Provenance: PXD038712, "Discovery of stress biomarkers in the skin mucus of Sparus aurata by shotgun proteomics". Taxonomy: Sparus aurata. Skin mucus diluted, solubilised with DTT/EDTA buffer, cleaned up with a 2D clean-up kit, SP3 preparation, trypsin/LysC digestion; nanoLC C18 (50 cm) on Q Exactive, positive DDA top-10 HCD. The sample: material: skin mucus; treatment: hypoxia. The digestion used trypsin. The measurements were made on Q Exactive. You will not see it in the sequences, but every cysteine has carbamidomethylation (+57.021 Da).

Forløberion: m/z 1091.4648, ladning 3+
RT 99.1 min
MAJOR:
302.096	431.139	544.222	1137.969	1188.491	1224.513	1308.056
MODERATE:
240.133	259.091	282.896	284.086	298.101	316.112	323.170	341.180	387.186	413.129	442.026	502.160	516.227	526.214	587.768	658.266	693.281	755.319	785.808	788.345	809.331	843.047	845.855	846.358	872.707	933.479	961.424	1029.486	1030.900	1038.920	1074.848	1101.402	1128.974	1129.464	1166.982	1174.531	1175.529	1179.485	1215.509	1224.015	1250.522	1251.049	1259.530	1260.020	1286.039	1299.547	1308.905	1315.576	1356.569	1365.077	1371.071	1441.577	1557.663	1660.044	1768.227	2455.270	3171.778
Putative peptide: (+42.01)-SADDLNPAATPTPCEDTQGDGRWMSMHNR
Conf.: highly likely
Competing matches: none in contention
Modifications: acetylation on the N-terminus
Monoisotopic mass: 3271.3717 Da
Precursor error: +0.3 ppm
Bond coverage: 12 of 28
Protein: Platelet-activating factor acetylhydrolase IB subunit alpha1 (PAFAH1B3, A0A671WH66)
Organism: Sparus aurata
Identified fragments: y9 (1174.531), y9^2 (587.768), y13^2 (788.345), y14^2 (845.855), y17^2 (1038.920), y19^2 (1137.969), y20^2 (1188.491), y21^2 (1224.015), y22^2 (1259.530), y23^2 (1308.056), y24^2 (1365.077), b3 (316.112), b4 (431.139), b5 (544.222), b6 (658.266), b7 (755.319), y13-H2O (1557.663), y19-H2O^2 (1128.974), y19-NH3^2 (1129.464), y20-H2O^2 (1179.485), y21-NH3^2 (1215.509), y22-H2O^2 (1250.522), y23-NH3^2 (1299.547), y24-NH3^2 (1356.569), b3-H2O (298.101), b4-H2O (413.129), b5-H2O (526.214), b8-NH3 (809.331), a5 (516.227), int PAA (240.133), int ADD (302.096), int PAAT (341.180), int PCED (502.160), y9 iso1 (1175.529), y21^2 iso1 (1224.513)